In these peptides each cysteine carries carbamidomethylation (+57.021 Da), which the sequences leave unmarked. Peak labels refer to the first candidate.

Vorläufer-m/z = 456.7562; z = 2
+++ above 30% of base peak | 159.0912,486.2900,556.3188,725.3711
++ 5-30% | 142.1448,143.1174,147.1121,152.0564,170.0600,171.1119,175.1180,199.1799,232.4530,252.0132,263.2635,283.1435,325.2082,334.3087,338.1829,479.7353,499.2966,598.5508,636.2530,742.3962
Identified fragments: 159.09 [W immonium], 556.32 [y6+], 725.37 [y7-NH3+], 742.40 [y7+], 499.30 [y5+], 143.12 [a2+], 175.12 [y1+], 171.11 [b2+]
Proposed sequence: GLWGGLGPR, 98%
Elemental formula: C42H65N13O10
Precursor mass error: +0.1 ppm
Explained intensity: 57%
Cleavages seen: 4 of 8
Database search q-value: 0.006
Precursor neutral mass: 911.498 Da
Order not shown by the fragments: G1-L2, G5-P8

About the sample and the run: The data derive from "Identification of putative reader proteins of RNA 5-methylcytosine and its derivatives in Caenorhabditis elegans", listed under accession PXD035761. The sample was prepared from Caenorhabditis elegans. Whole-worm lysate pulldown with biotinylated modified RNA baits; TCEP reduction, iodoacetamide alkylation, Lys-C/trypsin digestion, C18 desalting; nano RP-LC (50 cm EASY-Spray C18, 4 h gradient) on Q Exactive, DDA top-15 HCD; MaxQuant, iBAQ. Sample details: material: whole worm lysate, RNA bait pulldown; time: gravid adult; medium: NGM plates with E. coli HB101. Protein cleavage by trypsin. For these measurements the instrument was Q Exactive. Charge deconvolution was applied to those fragments whose charge was readable.